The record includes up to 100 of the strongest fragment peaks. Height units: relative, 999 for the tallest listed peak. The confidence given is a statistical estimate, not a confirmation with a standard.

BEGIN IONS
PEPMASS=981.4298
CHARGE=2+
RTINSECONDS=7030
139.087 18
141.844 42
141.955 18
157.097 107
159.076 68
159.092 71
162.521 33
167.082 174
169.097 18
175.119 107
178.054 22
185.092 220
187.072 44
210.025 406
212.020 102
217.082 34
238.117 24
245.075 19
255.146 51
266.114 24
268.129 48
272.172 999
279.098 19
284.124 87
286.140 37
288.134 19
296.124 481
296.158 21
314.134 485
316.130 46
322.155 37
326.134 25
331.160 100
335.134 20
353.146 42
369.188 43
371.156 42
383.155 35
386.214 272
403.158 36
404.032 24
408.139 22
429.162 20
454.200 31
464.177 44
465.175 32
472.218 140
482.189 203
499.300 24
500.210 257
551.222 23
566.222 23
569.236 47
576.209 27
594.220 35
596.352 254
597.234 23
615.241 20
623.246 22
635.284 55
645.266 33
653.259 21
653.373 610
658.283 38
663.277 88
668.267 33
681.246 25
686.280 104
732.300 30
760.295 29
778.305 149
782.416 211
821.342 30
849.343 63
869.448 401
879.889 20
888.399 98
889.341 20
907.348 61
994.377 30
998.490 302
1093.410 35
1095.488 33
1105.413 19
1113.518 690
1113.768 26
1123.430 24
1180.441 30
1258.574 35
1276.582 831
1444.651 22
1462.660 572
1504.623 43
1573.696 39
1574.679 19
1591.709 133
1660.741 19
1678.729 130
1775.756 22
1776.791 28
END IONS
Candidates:
- DAPSEWYDESEGPLNPR - 99%
Mods: none
Molecular formula: C85H120N22O32
Intensity explained: 80%
Cleavages seen: 15 of 16
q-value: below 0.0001
Protein: Uncharacterized protein (LtaPh_3301000, A0A640KPW1)
Location: 139-155
Species: Leishmania tarentolae
Observed mass: 1960.845 Da
Order not shown by the fragments: D1-A2
Peak assignments:
  157.10 int PS-CO
  159.08 a2
  159.09 immonium W
  167.08 int PS-H2O
  169.10 int AP
  175.12 y1
  185.09 int PS
  187.07 b2
  217.08 int SE
  245.08 int DE
  255.15 y2-NH3
  266.11 b3-H2O
  272.17 y2
  279.10 int YD
  284.12 b3
  288.13 int EW-CO
  296.12 int PSE-H2O
  314.13 int PSE
  316.13 int EW
  353.15 b4-H2O
  369.19 y3-NH3
  371.16 b4
  386.21 y3
  403.16 int SEW
  408.14 int YDE
  465.18 int WYD
  482.19 b5-H2O
  499.30 y4
  566.22 int SEWY
  594.22 int EWYD
  596.35 y5
  653.37 y6
  658.28 a6
  663.28 int PSEWY
  668.27 b6-H2O
  686.28 b6
  778.31 int PSEWYD
  782.42 y7
  821.34 a7
  849.34 b7
  869.45 y8
  879.89 y15-NH3++
  888.40 y15++
  998.49 y9
  1093.41 b9
  1113.52 y10
  1180.44 b10
  1258.57 y11-H2O
  1276.58 y11
  1444.65 y12-H2O
  1462.66 y12
  1573.70 y13-H2O
  1574.68 y13-NH3
  1591.71 y13
  1678.73 y14

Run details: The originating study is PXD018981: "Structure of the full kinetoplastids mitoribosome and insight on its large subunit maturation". The study's record names Leishmania tarentolae and Trypanosoma cruzi cruzi. Protease for the digest: trypsin. Measured on Q Exactive (HCD).